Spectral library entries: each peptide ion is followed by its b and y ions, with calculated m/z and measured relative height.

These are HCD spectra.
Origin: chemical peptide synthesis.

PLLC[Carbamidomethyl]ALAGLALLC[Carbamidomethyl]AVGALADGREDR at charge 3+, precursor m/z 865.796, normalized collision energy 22
175.119 (130) (y1)
211.144 (423) (b2)
316.659 (113) (y5²⁺)
324.228 (258) (b3)
484.259 (189) (b4)
555.296 (250) (b5)
668.380 (323) (b6)
695.331 (130) (y13²⁺)
739.417 (359) (b7)
843.933 (658) (y16²⁺)
928.986 (999) (y18²⁺)
964.505 (901) (y19²⁺)
1021.047 (525) (y20²⁺)
1056.565 (505) (y21²⁺)
1136.580 (470) (y22²⁺)
1193.122 (242) (y23²⁺)

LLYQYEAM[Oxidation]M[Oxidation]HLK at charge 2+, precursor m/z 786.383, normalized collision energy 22
147.113 (59) (y1)
227.175 (220) (b2)
260.197 (59) (y2)
390.239 (99) (b3)
397.256 (38) (y3)
518.297 (99) (b4)
527.738 (15) (y8²⁺)
544.291 (41) (y4)
591.768 (163) (y9²⁺)
673.299 (999) (y10²⁺)
681.361 (76) (b5)
691.327 (52) (y5)
713.331 (19) (b11²⁺)
729.841 (148) (y11²⁺)
762.364 (165) (y6)
810.403 (46) (b6)
881.440 (14) (b7)
891.406 (264) (y7)
1054.470 (416) (y8)
1182.528 (163) (y9)
1312.570 (42) (b10)
1345.592 (183) (y10)
1425.654 (56) (b11)

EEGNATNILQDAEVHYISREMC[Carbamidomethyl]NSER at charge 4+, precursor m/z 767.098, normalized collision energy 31
175.119 (280) (y1)
259.092 (358) (b2)
304.162 (22) (y2)
316.114 (127) (b3)
391.194 (30) (y3)
430.157 (82) (b4)
501.194 (102) (b5)
527.901 (249) (y12³⁺)
541.229 (24) (y8²⁺)
560.924 (89) (y13³⁺)
584.745 (96) (y9²⁺)
603.938 (53) (y14³⁺)
627.617 (215) (y15³⁺)
641.287 (189) (y10²⁺)
665.267 (51) (y5)
665.960 (156) (y16³⁺)
708.646 (249) (y17³⁺)
716.285 (52) (b7)
722.819 (412) (y11²⁺)
746.341 (588) (y18³⁺)
784.035 (130) (y19³⁺)
791.348 (574) (y12²⁺)
811.376 (189) (b15²⁺)
822.050 (62) (y20³⁺)
829.369 (52) (b8)
840.883 (314) (y13²⁺)
855.732 (92) (y21³⁺)
879.411 (41) (y22³⁺)
905.404 (297) (y14²⁺)
936.433 (34) (y24³⁺)
940.923 (558) (y15²⁺)
998.436 (917) (y16²⁺)
1062.465 (999) (y17²⁺)
1119.007 (967) (y18²⁺)
1175.549 (147) (y19²⁺)
1232.571 (86) (y20²⁺)
1283.095 (35) (y21²⁺)

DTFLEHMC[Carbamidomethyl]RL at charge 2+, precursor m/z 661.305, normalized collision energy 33
132.102 (280) (y1)
217.082 (416) (b2)
288.203 (110) (y2)
358.670 (331) (y5²⁺)
364.150 (281) (b3)
423.191 (207) (y6²⁺)
448.234 (242) (y3)
477.234 (84) (b4)
479.733 (270) (y7²⁺)
553.268 (317) (y8²⁺)
579.274 (582) (y4)
603.792 (167) (y9²⁺)
606.277 (51) (b5)
716.333 (999) (y5)
743.336 (84) (b6)
845.376 (938) (y6)
958.460 (499) (y7)
1105.528 (131) (y8)

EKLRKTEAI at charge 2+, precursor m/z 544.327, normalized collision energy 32
132.102 (224) (y1)
203.139 (263) (y2)
443.261 (436) (b7²⁺)
478.780 (999) (b8²⁺)
479.806 (338) (y8²⁺)
717.425 (244) (y6)
756.473 (138) (b6)
830.509 (559) (y7)
885.515 (451) (b7)
956.552 (189) (b8)

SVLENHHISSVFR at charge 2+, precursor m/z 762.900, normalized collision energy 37
175.119 (328) (y1)
187.108 (524) (b2)
300.192 (161) (b3)
322.187 (107) (y2)
421.256 (48) (y3)
423.235 (148) (y7²⁺)
429.234 (47) (b4)
491.764 (145) (y8²⁺)
508.288 (125) (y4)
543.277 (24) (b5)
548.786 (49) (y9²⁺)
595.320 (666) (y5)
613.307 (39) (y10²⁺)
669.849 (99) (y11²⁺)
680.336 (124) (b6)
708.404 (803) (y6)
719.383 (31) (y12²⁺)
817.395 (93) (b7)
845.463 (999) (y7)
930.479 (31) (b8)
982.522 (289) (y8)
1017.511 (18) (b9)
1096.565 (198) (y9)
1225.607 (173) (y10)
1338.691 (92) (y11)